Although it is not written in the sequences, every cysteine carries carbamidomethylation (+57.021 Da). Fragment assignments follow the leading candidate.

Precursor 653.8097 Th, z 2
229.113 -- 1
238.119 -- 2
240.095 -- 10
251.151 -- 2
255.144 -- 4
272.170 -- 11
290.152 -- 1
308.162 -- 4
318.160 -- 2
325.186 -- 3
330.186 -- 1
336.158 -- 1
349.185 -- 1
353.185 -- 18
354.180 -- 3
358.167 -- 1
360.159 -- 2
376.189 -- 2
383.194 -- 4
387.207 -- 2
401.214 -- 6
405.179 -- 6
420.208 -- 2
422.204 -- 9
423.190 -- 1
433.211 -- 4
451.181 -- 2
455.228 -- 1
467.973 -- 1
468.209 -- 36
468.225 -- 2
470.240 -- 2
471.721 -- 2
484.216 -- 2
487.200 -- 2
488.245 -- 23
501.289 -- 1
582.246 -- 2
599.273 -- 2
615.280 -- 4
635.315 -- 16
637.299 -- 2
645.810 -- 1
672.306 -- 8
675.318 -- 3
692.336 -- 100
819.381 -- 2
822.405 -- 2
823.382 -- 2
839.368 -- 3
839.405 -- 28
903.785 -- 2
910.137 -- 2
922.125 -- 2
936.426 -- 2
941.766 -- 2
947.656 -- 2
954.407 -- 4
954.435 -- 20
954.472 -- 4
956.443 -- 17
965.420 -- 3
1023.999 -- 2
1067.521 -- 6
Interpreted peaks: 272.17 y(2) +PR, 401.21 y(3) +E, 488.25 y(4) +S, 635.32 y(5) +F, 318.16 y(5)++, 692.34 y(6) +G, 839.41 y(7) +F, 420.21 y(7)++, 954.44 y(8) +D, 1067.52 y(9) +I, 240.10 b(2) +[-17.0265]-QQ, 353.19 b(3) +I, 468.21 b(4) +D, 615.28 b(5) +F, 672.31 b(6) +G, 819.38 b(7) +F, 255.14 y(2)-NH3, 470.24 y(4)-H2O, 675.32 y(6)-NH3, 936.43 y(8)-H2O, 336.16 b(3)-NH3, 451.18 b(4)-NH3, 325.19 a(3), 376.19 int(IDF), 433.21 int(IDFG)
Plausible peptides:
1. [-17.0265]-QQIDFGFSEPR (prob. 99%)
PTMs: cyclisation to pyroglutamate on the N-terminus
Calculated monoisotopic mass: 1305.5990 Da
Error: +4.5 ppm
Intensity explained: 75%
Cleavages seen: 8 of 10
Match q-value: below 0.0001
From protein: Outer membrane protein assembly factor BamA (bamA, A0A0H3C9L0)
Residues: 482-492
Organism: Caulobacter vibrioides
Neutral mass: 1305.605 Da

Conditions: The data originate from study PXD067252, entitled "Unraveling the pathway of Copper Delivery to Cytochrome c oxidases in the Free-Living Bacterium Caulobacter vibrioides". The sample is from Caulobacter vibrioides NA1000. The sample: strain: NA1000; material: whole cells. Digestion: trypsin. Data acquired on timsTOF Pro.